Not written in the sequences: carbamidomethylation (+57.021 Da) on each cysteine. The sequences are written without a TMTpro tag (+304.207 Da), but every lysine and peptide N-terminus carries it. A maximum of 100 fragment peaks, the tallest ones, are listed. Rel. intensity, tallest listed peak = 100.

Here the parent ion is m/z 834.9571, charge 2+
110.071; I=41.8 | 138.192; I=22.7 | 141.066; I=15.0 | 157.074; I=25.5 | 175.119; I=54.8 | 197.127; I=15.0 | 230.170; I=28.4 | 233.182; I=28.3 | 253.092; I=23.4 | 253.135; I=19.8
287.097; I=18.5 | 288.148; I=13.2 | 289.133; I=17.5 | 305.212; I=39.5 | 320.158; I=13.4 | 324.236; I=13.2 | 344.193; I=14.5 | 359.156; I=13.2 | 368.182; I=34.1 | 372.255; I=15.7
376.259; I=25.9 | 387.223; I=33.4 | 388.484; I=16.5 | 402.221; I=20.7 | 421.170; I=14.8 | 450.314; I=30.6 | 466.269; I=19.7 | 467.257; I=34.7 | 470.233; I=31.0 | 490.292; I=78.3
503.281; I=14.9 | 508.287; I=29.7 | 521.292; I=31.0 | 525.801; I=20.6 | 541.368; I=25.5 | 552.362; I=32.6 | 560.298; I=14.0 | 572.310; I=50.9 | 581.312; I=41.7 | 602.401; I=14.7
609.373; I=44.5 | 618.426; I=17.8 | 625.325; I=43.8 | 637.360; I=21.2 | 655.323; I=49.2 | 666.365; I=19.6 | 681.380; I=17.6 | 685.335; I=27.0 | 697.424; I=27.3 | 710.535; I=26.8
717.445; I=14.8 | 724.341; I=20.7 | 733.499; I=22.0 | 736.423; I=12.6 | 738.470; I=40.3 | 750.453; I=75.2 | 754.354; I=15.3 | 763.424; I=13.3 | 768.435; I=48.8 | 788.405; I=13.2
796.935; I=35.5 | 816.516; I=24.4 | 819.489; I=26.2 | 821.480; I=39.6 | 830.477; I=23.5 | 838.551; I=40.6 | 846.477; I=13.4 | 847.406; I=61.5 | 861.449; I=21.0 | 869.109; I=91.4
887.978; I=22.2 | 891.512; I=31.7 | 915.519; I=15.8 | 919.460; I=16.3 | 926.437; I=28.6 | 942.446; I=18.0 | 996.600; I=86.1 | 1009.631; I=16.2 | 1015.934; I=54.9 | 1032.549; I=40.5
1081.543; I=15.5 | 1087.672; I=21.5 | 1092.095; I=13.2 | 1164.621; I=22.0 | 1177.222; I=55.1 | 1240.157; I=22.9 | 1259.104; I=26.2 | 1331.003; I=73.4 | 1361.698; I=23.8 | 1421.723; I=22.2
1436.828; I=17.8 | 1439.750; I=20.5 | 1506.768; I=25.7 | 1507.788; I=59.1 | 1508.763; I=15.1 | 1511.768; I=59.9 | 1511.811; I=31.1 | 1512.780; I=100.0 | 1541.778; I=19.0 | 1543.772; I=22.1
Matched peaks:
- 175.119: y1+
- 288.148: y2-H2O+
- 289.133: y2-NH3+
- 305.212: tag ion
- 402.221: y3-NH3+
- 490.292: b2+
- 581.312: y10-H2O++
- 609.373: a3+
- 637.360: b3+
- 750.453: b4+
- 821.480: b5+
- 919.460: y8+
- 1032.549: y9+
Match: ANFLAQTEALMR (prob. 60%)

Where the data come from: Sample organism: Homo sapiens. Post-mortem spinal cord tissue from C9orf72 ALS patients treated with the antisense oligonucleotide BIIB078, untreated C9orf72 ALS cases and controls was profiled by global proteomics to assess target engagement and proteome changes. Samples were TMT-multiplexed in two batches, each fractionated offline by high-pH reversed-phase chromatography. The sample: run type: fraction series; material: spinal cord tissue; extract: high-pH reversed-phase peptide fraction; fraction: 06. Proteins were subjected to digestion with trypsin. The instrument in this experiment was Orbitrap Astral; ions were fragmented by HCD.